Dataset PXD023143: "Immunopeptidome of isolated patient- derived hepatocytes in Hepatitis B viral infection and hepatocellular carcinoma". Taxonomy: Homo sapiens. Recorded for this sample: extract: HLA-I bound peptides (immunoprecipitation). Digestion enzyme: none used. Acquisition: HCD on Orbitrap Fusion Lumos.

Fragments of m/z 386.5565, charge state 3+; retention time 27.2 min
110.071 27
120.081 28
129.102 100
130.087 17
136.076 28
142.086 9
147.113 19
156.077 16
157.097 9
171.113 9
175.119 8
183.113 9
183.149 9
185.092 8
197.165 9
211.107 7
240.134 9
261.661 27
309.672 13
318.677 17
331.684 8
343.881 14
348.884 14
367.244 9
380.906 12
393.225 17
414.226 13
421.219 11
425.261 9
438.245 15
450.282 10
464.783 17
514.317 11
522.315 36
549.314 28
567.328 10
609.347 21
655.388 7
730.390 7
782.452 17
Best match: RTYKSPLRH 99%
Theoretical neutral mass: 1156.6465 Da; Share of listed intensity explained: 39%; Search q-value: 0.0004; From protein: Retrotransposon Gag-like protein 6 (RTL6, Q6ICC9); Taxon: Homo sapiens
Ions assigned: 522.32 [y4] | 136.08 [Y immonium] | 549.31 [b4] | 110.07 [H immonium] | 261.66 [y4++] | 609.35 [y5] | 318.68 [b5++] | 393.23 [a3] | 156.08 [y1] | 309.67 [b5-H2O++] | 421.22 [b3] | 425.26 [y3] | 367.24 [int(PLR)]